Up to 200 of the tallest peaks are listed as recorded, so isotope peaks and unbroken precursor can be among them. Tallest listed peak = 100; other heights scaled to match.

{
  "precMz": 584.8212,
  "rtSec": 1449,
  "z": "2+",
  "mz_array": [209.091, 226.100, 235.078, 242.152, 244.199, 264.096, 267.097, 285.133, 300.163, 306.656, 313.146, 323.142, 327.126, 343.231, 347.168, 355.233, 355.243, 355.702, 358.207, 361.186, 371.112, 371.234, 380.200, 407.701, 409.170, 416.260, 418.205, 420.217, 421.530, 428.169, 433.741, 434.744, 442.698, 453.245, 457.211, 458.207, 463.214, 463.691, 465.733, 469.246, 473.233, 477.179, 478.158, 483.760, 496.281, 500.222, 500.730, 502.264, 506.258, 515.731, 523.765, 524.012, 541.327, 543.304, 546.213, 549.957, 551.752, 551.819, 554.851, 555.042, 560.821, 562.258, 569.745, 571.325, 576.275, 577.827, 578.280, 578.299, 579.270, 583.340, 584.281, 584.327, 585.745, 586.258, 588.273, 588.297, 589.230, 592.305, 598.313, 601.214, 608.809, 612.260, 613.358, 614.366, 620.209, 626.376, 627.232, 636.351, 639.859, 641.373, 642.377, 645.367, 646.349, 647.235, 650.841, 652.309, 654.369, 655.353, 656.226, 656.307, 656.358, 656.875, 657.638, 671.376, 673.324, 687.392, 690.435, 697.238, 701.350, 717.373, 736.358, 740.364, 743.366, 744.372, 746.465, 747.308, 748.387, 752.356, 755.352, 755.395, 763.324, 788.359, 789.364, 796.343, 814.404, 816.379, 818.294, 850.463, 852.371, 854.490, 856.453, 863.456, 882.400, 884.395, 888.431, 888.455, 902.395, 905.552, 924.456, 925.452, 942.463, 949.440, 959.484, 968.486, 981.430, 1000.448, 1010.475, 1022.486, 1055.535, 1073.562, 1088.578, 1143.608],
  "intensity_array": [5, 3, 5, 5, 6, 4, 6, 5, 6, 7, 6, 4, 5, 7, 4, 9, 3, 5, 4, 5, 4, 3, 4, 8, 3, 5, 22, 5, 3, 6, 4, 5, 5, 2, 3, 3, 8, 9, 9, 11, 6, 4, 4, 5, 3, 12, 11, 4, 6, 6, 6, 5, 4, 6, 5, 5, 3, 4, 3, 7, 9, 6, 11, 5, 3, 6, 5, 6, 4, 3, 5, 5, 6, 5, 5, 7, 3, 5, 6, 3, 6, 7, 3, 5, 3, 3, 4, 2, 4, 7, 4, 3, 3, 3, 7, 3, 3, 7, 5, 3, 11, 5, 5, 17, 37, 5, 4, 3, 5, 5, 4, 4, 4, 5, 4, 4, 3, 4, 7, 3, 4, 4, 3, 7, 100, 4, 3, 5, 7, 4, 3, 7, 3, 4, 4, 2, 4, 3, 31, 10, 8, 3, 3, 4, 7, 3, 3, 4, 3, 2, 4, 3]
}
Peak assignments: 347.168 -> y3, 355.233 -> b3, 407.701 -> y8^2, 418.205 -> y4, 463.214 -> y9-NH3^2, 814.404 -> y8, 924.456 -> y9-H2O, 925.452 -> y9-H2O iso1, 942.463 -> y9, 1055.535 -> y10
Call: LLQPEAVAGDR
Estimated probability: 90%
Close rivals: none
Mods: none; Elemental formula: C50H85N15O17; Calculated mass: 1167.6248 Da; Measured neutral mass: 1167.628 Da; Order taken from the database: P4-V7, G9-R11
Probable second peptide in the scan: KLEELKDGATVGVPNDPTNEGR (4+), giving 576.275 -> y5, 613.358 -> b5, 673.324 -> y6, 902.395 -> y8

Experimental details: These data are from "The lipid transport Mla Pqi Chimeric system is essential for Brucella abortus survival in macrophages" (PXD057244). Sample from Brucella abortus. enzyme=trypsin. MS used: timsTOF Pro.